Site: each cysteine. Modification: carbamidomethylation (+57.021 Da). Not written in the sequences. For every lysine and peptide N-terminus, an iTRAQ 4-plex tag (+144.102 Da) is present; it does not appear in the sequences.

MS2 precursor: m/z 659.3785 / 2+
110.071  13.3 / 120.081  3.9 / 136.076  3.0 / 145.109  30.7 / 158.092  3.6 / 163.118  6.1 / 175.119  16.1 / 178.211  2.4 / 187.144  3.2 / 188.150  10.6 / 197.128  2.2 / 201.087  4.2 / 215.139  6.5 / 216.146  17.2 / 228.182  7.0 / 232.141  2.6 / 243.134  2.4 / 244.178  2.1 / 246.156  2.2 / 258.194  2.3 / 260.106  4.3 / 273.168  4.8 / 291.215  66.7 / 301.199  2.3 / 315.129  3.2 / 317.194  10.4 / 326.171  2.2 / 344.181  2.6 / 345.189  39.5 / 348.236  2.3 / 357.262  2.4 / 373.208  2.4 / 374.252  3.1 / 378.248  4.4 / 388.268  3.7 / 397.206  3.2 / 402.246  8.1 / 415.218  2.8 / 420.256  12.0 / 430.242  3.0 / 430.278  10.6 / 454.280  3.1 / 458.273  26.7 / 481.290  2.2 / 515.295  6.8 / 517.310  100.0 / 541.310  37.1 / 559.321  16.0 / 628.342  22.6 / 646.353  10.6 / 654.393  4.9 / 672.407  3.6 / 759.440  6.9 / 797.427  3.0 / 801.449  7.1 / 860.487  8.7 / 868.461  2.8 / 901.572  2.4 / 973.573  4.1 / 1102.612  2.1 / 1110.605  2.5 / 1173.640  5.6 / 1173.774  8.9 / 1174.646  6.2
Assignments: y3 = 517.310; y1 = 291.215; b2 = 345.189; b4-18 = 541.310; intact tag = 145.109; b3 = 458.273; y4-18 = 628.342; b1 = 216.146; b4 = 559.321; y2 = 420.256; y4 = 646.353; a3 = 430.278; a1 = 188.150; a2 = 317.194; y6 = 860.487; y2-18 = 402.246; b6 = 801.449; y5 = 759.440; internal LT = 215.139; b5-18 = 654.393; y7 = 973.573; b5 = 672.407; internal LT-28 = 187.144; internal ELT = 344.181; internal EL = 243.134; internal LT-18 = 197.128; internal ELT-18 = 326.171; y8 = 1102.612
Sequences that fit:
#1 AELTIEPEK, 0.99
Chemical formula: C53[13C]6H100N12[15N]2O19
Calculated mass: 1316.7431 Da
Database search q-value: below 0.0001
From protein: Leucine rich repeat containing 37A (Lrrc37a, B1AWG4)
Location: 2609-2617
Organism: Mus musculus
Measured neutral mass: 1316.742 Da
Order not shown by the fragments: none

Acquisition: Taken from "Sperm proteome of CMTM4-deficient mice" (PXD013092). Derived from Mus musculus. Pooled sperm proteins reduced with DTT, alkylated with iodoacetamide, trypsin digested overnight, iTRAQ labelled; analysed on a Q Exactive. Conditions of this sample: material: sperm; itraq mix: Cmtm4 knockout and wild type. Digestion was done with trypsin. The measurements were made on Q Exactive.